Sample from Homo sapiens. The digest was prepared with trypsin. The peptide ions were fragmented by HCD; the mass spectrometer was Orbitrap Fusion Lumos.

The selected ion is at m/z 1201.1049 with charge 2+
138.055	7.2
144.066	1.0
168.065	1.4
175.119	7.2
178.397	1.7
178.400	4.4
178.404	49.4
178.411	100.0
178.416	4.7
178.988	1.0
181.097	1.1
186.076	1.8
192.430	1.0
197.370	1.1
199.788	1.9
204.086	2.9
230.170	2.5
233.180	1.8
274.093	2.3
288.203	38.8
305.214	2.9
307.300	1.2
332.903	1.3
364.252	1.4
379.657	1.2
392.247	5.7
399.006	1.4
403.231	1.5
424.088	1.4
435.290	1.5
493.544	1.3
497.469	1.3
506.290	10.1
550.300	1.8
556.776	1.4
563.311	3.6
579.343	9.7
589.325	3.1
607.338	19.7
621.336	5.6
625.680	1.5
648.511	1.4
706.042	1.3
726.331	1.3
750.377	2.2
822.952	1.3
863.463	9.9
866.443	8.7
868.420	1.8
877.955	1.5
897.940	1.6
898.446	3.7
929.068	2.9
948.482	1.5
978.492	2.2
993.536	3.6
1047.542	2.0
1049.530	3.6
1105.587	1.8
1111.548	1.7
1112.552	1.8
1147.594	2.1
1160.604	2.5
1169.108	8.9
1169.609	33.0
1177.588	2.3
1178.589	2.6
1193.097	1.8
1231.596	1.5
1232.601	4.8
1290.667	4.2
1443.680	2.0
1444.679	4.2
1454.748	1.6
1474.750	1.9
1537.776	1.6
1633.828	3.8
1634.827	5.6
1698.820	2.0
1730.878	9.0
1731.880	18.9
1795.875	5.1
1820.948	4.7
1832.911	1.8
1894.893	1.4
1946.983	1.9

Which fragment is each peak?
175.12 is y1, 288.20 is y2, 305.21 is cleaved tag, 364.25 is a1, 392.25 is b1, 403.23 is y3, 506.29 is b2, 550.30 is y4, 579.34 is a3, 589.33 is b3-H2O, 607.34 is b3, 621.34 is y5, 750.38 is y6, 863.46 is y7, 897.94 is y15²⁺, 948.48 is b6, 978.49 is y8, 1047.54 is b7-CH4SO, 1049.53 is y9, 1111.55 is b7, 1112.55 is b7 13C, 1169.11 is precursor-CH4SO²⁺, 1177.59 is y10, 1178.59 is y10 13C, 1290.67 is y11, 1474.75 is b11-CH4SO, 1633.83 is b12-H2O, 1634.83 is b12-H2O 13C, 1730.88 is y15-CH4SO

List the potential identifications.
[+304.2071]-SNTPPM[+15.9949]YLQADIEAFDIR
Confidence in the match: 0.99
Next best: none found

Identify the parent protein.
N(6)-adenosine-methyltransferase non-catalytic subunit METTL14 (METTL14, Q9HCE5), residues 163 to 180.